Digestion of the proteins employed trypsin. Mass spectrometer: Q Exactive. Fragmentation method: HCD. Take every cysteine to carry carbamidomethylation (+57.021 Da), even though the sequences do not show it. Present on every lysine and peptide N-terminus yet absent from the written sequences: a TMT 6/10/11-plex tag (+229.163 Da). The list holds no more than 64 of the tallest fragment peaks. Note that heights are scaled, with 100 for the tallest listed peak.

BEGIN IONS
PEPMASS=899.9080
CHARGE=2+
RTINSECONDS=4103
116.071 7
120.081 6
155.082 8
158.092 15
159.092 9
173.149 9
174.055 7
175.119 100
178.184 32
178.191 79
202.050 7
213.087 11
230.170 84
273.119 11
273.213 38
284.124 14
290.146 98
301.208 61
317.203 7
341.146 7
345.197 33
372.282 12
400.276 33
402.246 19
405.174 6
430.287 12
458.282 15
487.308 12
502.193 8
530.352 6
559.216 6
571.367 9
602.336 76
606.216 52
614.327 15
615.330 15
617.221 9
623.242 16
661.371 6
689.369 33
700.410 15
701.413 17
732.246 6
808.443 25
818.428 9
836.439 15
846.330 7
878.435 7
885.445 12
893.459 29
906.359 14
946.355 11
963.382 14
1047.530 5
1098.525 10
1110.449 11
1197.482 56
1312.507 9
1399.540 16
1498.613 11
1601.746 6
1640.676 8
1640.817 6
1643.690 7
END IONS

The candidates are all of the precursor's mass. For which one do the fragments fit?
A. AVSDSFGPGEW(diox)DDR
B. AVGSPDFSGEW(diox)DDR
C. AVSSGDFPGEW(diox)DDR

A
The counts of b and y ions that match are 19 for A, 9 for B and 13 for C.

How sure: 90%
What each peak is: Imm-F = 120.081, int GP = 155.082, y1-NH3 = 158.092, Imm-W = 159.092, y1 = 175.119, tag ion = 230.170, y2-NH3 = 273.119, a1 = 273.213, int PGE = 284.124, y2 = 290.146, b1 = 301.208, int GPGE = 341.146, a2 = 372.282, b2 = 400.276, y3 = 405.174, b3 = 487.308, int PGEW(diox) = 502.193, b4 = 602.336, y4-NH3 = 606.216, int PGEW(diox)D = 617.221, y4 = 623.242, a5 = 661.371, b5 = 689.369, int PGEW(diox)DD = 732.246, a6 = 808.443, b6-H2O = 818.428, b6 = 836.439, b7 = 893.459, y7 = 906.359, y8-NH3 = 946.355, y8 = 963.382, b9 = 1047.530, y9 = 1110.449, y10 = 1197.482, y11 = 1312.507, y12 = 1399.540, y13 = 1498.613